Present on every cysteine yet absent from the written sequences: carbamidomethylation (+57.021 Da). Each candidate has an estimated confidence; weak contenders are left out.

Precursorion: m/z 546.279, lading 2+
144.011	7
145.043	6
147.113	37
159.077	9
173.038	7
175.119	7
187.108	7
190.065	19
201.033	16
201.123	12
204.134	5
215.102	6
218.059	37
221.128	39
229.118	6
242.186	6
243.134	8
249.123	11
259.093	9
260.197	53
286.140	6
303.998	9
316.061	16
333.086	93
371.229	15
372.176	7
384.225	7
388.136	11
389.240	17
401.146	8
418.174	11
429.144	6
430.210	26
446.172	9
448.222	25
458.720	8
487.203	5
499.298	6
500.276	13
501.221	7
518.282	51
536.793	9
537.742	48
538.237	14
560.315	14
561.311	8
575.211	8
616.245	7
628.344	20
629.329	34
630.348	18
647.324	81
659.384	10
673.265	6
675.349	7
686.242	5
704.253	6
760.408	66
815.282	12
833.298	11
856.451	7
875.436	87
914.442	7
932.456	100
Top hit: DVAM(ox)VTGGLGR (probable)
Chemical formula: C44H78N14O16S; Monoisotopic mass: 1090.5441 Da; Intensity explained: 4%; Cleavages seen: 5 of 10; Protein match: V-type proton ATPase subunit S1 (ATP6AP1, P40682); Residues: 229-239; Protein's organism: Bos taurus; Measured neutral mass: 1090.543 Da; Order taken from the database: D1-V2, T6-G10
Identified fragments:
144.011	7 = ?
145.043	6 = ?
147.113	37 = ?
159.077	9 = ?
173.038	7 = ?
175.119	7 = y1
187.108	7 = a2
190.065	19 = ?
201.033	16 = ?
201.123	12 = ?
204.134	5 = ?
215.102	6 = b2
218.059	37 = ?
221.128	39 = ?
229.118	6 = ?
242.186	6 = ?
243.134	8 = ?
249.123	11 = ?
259.093	9 = ?
260.197	53 = ?
286.140	6 = b3
303.998	9 = ?
316.061	16 = ?
333.086	93 = ?
371.229	15 = ?
372.176	7 = ?
384.225	7 = ?
388.136	11 = ?
389.240	17 = ?
401.146	8 = ?
418.174	11 = ?
429.144	6 = ?
430.210	26 = ?
446.172	9 = ?
448.222	25 = ?
458.720	8 = ?
487.203	5 = ?
499.298	6 = ?
500.276	13 = ?
501.221	7 = ?
518.282	51 = ?
536.793	9 = ?
537.742	48 = ?
538.237	14 = ?
560.315	14 = y6
561.311	8 = ?
575.211	8 = ?
616.245	7 = ?
628.344	20 = ?
629.329	34 = ?
630.348	18 = ?
647.324	81 = ?
659.384	10 = y7
673.265	6 = ?
675.349	7 = ?
686.242	5 = ?
704.253	6 = ?
760.408	66 = ?
815.282	12 = ?
833.298	11 = ?
856.451	7 = ?
875.436	87 = ?
914.442	7 = ?
932.456	100 = ?
Probably co-isolated: CGDLEEELK [z=2] - y1 147.11, b2 218.06, y2 260.20, b3 333.09, y3 389.24, b4 446.17, y4 518.28, b5 575.21, y5 647.32, b6 704.25, y6 760.41, b7 833.30, y7 875.44, y8 932.46

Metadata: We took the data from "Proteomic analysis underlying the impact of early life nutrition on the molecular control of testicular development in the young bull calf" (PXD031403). The biological material was derived from Bos taurus. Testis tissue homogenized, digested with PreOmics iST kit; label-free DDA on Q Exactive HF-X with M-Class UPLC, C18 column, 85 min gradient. The digestion used trypsin. Fragmentation: HCD.